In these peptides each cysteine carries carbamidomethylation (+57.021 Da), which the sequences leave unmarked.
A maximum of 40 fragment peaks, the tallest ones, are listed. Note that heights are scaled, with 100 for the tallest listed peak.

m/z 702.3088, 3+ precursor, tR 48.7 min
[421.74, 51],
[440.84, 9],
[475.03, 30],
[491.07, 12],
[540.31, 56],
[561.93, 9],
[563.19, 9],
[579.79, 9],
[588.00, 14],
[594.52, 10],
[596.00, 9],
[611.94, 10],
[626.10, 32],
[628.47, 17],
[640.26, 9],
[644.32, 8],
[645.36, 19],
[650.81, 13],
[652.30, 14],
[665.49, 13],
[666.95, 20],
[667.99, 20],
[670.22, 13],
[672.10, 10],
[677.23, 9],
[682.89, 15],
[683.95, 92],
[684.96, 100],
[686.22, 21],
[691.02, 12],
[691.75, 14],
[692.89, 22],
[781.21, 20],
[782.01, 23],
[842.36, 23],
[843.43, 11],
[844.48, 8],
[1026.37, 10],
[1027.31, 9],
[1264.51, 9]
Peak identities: -
Possible sequences: unassigned
Neutral mass: 2103.905 Da

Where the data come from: Sample from Pieris rapae rapae. Conditions of this sample: health: wild-caught adult male. Proteins were proteolysed with trypsin. MS/MS on Orbitrap Fusion Lumos, fragmentation by CID. Low-resolution MS/MS; allow 0.5 m/z on fragment masses.